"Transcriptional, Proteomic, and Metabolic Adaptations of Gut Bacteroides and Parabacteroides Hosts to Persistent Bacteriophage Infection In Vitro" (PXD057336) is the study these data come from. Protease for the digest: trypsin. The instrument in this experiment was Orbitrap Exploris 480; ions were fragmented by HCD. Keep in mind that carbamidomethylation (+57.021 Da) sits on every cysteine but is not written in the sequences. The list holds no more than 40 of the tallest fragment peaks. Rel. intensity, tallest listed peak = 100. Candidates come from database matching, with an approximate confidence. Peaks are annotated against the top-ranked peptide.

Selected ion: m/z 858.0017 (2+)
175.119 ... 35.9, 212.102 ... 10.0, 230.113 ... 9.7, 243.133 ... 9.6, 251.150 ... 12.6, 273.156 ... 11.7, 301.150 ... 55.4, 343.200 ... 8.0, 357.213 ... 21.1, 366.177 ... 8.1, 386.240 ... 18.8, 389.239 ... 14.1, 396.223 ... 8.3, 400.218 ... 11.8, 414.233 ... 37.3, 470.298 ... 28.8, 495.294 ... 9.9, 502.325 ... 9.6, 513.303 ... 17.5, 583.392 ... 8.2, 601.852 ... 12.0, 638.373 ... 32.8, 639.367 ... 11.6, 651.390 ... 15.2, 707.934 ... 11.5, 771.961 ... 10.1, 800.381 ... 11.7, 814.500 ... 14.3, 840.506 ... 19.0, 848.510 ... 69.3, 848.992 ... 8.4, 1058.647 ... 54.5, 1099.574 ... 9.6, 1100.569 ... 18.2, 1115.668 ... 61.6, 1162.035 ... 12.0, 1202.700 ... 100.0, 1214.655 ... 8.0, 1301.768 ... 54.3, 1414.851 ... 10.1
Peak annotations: 175.119: y1 +R, 638.373: y5, 848.510: y7 +PL, 1058.647: y9 +PI, 1115.668: y10 +G, 1202.700: y11 +S, 601.852: y11 2+, 1301.768: y12 +V, 651.390: y12 2+, 1414.851: y13 +I, 707.934: y13 2+, 771.961: y15 2+ +GA, 230.113: b3 +ATG, 301.150: b4 +A, 414.233: b5 +I, 513.303: b6 +V, 212.102: b3-H2O, 396.223: b5-H2O, 495.294: b6-H2O, 273.156: a4, 386.240: a5, 848.992: prec-H2O 2+, 343.200: internal-TGAI, 357.213: internal-IVSG
Best hit: ATGAIVSGPIPLPTHKR - 0.99
PTMs: none
Chemical formula: C77H131N23O21
Calculated monoisotopic mass: 1713.9890 Da
Precursor error: -0.1 ppm
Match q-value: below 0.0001